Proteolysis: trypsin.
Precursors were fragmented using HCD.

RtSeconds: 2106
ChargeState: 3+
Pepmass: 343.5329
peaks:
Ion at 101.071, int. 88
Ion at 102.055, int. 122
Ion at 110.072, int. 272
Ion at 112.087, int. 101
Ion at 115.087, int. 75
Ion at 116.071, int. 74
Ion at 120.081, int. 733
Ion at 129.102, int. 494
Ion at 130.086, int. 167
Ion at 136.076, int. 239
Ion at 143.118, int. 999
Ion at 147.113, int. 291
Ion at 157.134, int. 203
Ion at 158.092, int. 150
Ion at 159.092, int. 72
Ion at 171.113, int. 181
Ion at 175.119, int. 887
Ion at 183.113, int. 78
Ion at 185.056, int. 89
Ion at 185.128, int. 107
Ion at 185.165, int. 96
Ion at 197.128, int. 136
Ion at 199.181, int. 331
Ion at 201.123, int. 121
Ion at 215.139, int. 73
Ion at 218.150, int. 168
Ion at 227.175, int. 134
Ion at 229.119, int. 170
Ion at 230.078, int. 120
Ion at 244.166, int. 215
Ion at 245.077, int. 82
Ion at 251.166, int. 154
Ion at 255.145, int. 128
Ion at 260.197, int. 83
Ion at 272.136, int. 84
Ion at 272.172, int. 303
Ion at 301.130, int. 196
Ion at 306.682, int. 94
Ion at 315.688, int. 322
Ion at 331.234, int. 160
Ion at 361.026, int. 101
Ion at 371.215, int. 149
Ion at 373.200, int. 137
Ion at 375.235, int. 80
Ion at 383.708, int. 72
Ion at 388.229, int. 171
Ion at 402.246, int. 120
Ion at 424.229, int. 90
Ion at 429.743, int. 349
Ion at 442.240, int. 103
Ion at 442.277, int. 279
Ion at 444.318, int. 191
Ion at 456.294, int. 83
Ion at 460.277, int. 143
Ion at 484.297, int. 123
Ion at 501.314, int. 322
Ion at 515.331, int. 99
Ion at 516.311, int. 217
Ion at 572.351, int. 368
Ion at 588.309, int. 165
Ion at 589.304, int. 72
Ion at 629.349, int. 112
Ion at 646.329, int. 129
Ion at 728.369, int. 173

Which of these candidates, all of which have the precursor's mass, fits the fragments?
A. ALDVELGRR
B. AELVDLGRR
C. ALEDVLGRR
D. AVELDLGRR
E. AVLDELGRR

AVLDELGRR (E).

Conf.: 0.99
Explained peaks:
immonium E 102.055
immonium R-NH3 112.087
a2 143.118
y1-NH3 158.092
b2 171.113
y1 175.119
y4(2+) 251.166
y5-H2O(2+) 306.682
y5(2+) 315.688
y3-NH3 371.215
y6(2+) 373.200
y7(2+) 429.743
y4-NH3 484.297
y6-NH3 728.369